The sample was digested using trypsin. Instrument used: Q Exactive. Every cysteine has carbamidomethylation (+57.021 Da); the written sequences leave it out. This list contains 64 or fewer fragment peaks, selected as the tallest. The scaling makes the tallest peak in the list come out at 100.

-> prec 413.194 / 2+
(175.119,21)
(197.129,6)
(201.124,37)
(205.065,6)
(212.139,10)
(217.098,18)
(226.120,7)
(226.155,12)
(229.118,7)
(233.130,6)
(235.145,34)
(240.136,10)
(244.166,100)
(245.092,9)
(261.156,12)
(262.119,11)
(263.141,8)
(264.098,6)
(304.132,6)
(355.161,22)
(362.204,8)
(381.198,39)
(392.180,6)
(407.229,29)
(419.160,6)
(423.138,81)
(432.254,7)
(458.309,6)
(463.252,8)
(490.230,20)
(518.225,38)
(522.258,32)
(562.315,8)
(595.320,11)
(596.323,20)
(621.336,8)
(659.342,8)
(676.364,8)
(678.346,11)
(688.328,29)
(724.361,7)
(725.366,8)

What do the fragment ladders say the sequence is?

The precursor ion at m/z 413.194 carries charge 2+, so its neutral mass is 824.373 Da.

With water plus a proton (19.018) as the starting point, the y ladder from the C-terminus reads:
y2 244.166: +225.148 = possibly K + P (order not shown)
y3 407.229: +163.063 = Y
y4 522.258: +115.029 = D
y? 678.346: +156.088 = possibly R, or G + V (order not shown)
Last y -> MH+ (whole peptide): 147.03 = M(+15.99)

From the N-terminus, the b series, with one proton (1.007) as its origin:
b2 205.065: +204.058 = possibly G + M(+15.99) (order not shown)
b3 304.132: +99.067 = V
b4 419.160: +115.028 = D
Subtract the last b ion from the whole peptide (MH+, less water): 388.21 = residues not identified by this step

From b 205.065, y 678.346 and the neutral mass: 57.02 = G

Putting the steps together: M[Oxidation]GVDY<gap 225.148>. This is not a full sequence.

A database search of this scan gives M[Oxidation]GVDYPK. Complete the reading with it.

PK accounts for the 225.148 gap (calc. 225.148).
Whole peptide: calculated 824.374 Da, measured 824.373.

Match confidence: confident, 99%
What each peak is: y2 +PK at 244.166, y3 +Y at 407.229, y4 +D at 522.258, y6 +GV at 678.346, b2 +M[Oxidation]G at 205.065, b3 +V at 304.132, b4 +D at 419.160, y2-H2O at 226.155, b3-CH4SO at 240.136, b4-CH4SO at 355.161, b5-CH4SO at 518.225, p-CH4SO++ at 381.198
Likely also present: VEYAVSR (2+, m/z 412.22): y1 at 175.119, b2 at 229.118, b3 at 392.180, y4 at 432.254, y5 at 595.320, y6 at 724.361